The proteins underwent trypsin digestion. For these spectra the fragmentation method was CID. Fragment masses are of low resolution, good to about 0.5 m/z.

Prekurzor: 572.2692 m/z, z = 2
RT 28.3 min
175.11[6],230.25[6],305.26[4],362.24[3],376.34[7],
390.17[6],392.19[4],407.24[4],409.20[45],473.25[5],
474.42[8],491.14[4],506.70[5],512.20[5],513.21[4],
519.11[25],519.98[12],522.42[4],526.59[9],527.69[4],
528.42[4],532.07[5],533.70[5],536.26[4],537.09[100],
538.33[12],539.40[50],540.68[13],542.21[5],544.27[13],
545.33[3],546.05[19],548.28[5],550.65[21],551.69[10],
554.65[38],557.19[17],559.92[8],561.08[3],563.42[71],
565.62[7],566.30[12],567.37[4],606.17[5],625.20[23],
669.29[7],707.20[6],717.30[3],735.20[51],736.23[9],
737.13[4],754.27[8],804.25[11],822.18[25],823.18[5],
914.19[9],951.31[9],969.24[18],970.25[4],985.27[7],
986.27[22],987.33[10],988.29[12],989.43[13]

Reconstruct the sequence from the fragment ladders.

The precursor appears at m/z 572.2692 with charge 2+; its neutral mass is 1142.524 Da.

y-ion series, C-terminus onward, starting at 19.018 (water plus a proton):
y1 175.11: +156.09 = R
y3 409.20: +234.09 = possibly A + Y, or F + S, or H + P, or M(+15.99) + S
y5 625.20: +216.00 = possibly D + T, or E + S
y6 754.27: +129.07 = E
From the last y ion up to MH+: 389.26 = C(+57.02) with the terminal +229.16

Series: b; read from: N-terminus; start: a proton (1.007):
b1 390.17: +389.16 = C(+57.02) with the terminal +229.16
b2 519.11: +128.94 = E
b3 606.17: +87.06 = S
b4 735.20: +129.03 = E
b5 822.18: +86.98 = S
b6 969.24: +147.06 = F
Last b ion to MH+ minus water: 156.28 = R

[+229.1629]-C[+57.0215]ESESFR, calculated mass 1142.523 Da, is the peptide that was matched.

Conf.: 0.99
What each peak is: 175.11 is y1; 409.20 is y3; 625.20 is y5; 754.27 is y6; 390.17 is b1; 519.11 is b2; 606.17 is b3; 735.20 is b4; 822.18 is b5; 969.24 is b6; 392.19 is y3-NH3; 717.30 is b4-H2O; 804.25 is b5-H2O; 951.31 is b6-H2O; 362.24 is a1; 491.14 is a2; 707.20 is a4; 563.42 is p-H2O++; 736.23 is b4 isotope; 823.18 is b5 isotope; 970.25 is b6 isotope